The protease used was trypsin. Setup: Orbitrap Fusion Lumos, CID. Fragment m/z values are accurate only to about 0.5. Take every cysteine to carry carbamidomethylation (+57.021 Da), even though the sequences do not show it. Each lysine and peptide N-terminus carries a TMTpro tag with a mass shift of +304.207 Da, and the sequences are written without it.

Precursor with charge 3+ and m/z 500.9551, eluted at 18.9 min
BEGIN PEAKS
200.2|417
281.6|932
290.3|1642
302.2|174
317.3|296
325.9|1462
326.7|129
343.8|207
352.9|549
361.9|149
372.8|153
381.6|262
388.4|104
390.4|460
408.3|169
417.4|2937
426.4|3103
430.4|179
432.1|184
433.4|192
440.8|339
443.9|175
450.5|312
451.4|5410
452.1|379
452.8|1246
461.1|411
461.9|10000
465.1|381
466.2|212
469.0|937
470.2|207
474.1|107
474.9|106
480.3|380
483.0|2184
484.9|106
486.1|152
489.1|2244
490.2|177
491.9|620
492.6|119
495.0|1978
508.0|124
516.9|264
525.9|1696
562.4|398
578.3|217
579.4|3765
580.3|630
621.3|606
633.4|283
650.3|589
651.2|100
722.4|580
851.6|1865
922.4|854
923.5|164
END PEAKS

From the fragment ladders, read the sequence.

For precursor m/z 500.9551 and charge 3+: neutral mass 1499.843 Da.

Stepping through the y ions from the C-terminus, beginning from water plus a proton (19.018):
y1 451.4: +432.4 = K(+304.21)
y2 579.4: +128.0 = Q
y3 650.3: +70.9 = A
Last y ion to MH+: 850.6 = a gap that may be K(+304.21) + N, after taking off the terminal +304.21 (this step gives no order)

b series read N-terminus first; origin at a proton (1.007):
b(n) 621.3: +620.3 = a gap that may be C(+57.02) + R, after taking off the terminal +304.21 (this step gives no order)
b(n) 722.4: +101.1 = T
b(n) 851.6: +129.2 = E
b(n) 922.4: +70.8 = A
Gap from the last b ion to MH+ - H2O: 560.4 = a gap that may be K(+304.21) + Q (this step gives no order)

Sequence with mass gaps: [620.3]TEAQK.

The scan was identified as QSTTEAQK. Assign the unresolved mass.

[TMTpro]-QST accounts for the 620.3 gap (calc. 620.345).
Its calculated mass is 1499.844 Da, and the precursor gives 1499.843.

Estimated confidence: very high
Annotated peaks:
- 290.3: y2++
- 325.9: y3++
- 390.4: y4++
- 417.4: b5-H2O++
- 426.4: b5++
- 440.8: y5++
- 451.4: y1
- 452.8: b6-H2O++
- 461.9: b6++
- 495.0: precursor-H2O+++
- 516.9: b7-H2O++
- 525.9: b7++ or y7-H2O++
- 562.4: y2-NH3
- 579.4: y2
- 580.3: y2 isotope
- 621.3: b3
- 633.4: y3-NH3
- 650.3: y3
- 651.2: y3 isotope
- 722.4: b4
- 851.6: b5
- 922.4: b6
- 923.5: b6 isotope